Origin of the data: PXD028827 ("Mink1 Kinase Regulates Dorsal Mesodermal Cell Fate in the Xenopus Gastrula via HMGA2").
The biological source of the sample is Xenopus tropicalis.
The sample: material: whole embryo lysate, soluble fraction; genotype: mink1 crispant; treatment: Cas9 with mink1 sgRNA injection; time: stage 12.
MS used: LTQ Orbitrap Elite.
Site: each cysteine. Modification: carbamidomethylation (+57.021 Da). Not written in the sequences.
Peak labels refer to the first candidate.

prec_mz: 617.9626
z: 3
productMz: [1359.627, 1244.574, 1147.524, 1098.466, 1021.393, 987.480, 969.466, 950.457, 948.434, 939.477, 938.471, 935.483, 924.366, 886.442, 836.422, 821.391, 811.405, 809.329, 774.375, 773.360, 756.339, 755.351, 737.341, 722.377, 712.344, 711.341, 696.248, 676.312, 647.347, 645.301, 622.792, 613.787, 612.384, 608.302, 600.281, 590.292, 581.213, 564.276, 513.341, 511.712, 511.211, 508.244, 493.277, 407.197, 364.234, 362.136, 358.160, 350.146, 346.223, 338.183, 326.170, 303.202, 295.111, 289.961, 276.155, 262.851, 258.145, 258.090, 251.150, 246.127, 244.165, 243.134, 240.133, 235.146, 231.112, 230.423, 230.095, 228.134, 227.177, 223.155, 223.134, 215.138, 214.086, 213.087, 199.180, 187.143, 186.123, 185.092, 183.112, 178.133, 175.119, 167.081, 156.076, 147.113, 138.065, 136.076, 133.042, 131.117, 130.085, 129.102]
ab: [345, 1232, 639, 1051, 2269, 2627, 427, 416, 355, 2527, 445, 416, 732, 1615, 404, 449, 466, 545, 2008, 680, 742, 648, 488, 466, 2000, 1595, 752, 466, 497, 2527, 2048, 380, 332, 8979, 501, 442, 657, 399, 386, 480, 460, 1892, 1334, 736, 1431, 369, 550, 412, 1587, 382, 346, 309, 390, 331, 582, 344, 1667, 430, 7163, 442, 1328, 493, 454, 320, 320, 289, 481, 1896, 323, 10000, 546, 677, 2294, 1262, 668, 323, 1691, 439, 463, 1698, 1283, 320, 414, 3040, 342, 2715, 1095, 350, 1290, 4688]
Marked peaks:
223.155: a2
608.302: b5
251.150: b2
129.102: y1-18
147.113: y1
645.301: y5
622.792: y10^2
508.244: y4
258.145: y2-18
886.442: y7
346.223: b3-18
364.234: b3
493.277: b4
130.085: y1-17
213.087: internal DP
1244.574: y10
133.042: imm. C(cam)
756.339: y6-17
407.197: y3
773.360: y6
215.138: internal TL
199.180: internal II-28
755.351: y6-18
1147.524: y9
276.155: y2
358.160: internal IED
600.281: internal PCTLQ
243.134: internal IE
737.341: internal PCTLQH
230.095: internal PC-28
590.292: b5-18
185.092: internal DP-28
258.090: internal PC
613.787: y10-18^2
362.136: internal TME
187.143: internal TL-28
227.177: internal II
Best match: HIIEDPCTLQHTMEK - very strong
Modified residues: only the fixed ones; Molecular formula: C78H126N22O26S2; Error: +0.3 ppm; Intensity explained: 59%; Bond coverage: 12 of 14; Measured neutral mass: 1850.866 Da; Residues the ladder does not order: H1-I2, C7-T8